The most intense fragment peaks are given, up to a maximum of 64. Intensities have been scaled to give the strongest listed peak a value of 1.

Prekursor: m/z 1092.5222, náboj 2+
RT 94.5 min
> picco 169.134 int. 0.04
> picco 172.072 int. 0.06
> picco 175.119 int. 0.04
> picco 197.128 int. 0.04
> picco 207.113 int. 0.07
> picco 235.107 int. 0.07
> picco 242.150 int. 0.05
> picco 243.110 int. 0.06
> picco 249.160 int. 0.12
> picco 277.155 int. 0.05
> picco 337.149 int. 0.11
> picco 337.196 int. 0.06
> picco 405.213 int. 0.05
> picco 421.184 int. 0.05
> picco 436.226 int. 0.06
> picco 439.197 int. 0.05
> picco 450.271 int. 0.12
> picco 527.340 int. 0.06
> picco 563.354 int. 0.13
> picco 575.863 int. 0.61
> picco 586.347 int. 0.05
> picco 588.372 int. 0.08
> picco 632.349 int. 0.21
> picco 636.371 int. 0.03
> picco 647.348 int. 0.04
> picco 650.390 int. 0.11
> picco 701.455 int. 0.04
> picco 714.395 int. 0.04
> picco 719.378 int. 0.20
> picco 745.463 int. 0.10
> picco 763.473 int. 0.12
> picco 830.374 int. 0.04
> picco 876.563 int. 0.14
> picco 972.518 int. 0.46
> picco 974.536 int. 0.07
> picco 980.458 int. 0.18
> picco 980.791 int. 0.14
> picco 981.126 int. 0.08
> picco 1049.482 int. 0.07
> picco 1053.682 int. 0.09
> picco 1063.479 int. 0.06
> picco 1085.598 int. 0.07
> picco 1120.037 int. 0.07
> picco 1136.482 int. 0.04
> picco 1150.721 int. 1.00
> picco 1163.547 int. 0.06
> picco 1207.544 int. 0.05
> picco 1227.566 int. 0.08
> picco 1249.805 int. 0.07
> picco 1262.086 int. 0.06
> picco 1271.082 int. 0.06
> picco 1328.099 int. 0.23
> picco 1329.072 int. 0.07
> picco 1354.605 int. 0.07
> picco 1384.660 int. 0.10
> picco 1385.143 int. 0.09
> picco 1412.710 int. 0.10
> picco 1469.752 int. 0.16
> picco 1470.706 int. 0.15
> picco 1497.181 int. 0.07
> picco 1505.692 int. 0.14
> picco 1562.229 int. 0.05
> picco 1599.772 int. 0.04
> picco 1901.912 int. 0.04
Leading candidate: SFFGFEGPDDLPGVSPVVCSK (prob. 99%)
Mods: none
Calculated monoisotopic mass: 2183.0245 Da
Mass error: +2.4 ppm
Intensity explained: 23%
Observed mass: 2183.030 Da
Stretches of unproven order: S1-F2, F3-G4, F5-E6, P8-D10, P12-V14, P16-V17, C19-K21
Peaks accounted for:
| m/z | ion |
|---|---|
| 972.518 | y10 |
| 632.349 | y6 |
| 719.378 | y7 |
| 1469.752 | y15 |
| 337.149 | y3 |
| 1412.710 | y14 |
| 207.113 | a2 |
| 1085.598 | y11 |
| 235.107 | b2 |
| 436.226 | y4 |
| 421.184 | b4-H2O |
| 439.197 | b4 |

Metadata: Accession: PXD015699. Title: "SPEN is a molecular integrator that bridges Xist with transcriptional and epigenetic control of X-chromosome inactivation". The biological material was derived from Mus musculus. Sample details: material: nuclear extract; extract: GFP-trap immunoprecipitate. Enzymatic digestion was performed using trypsin. Acquired on Q Exactive HF-X with HCD.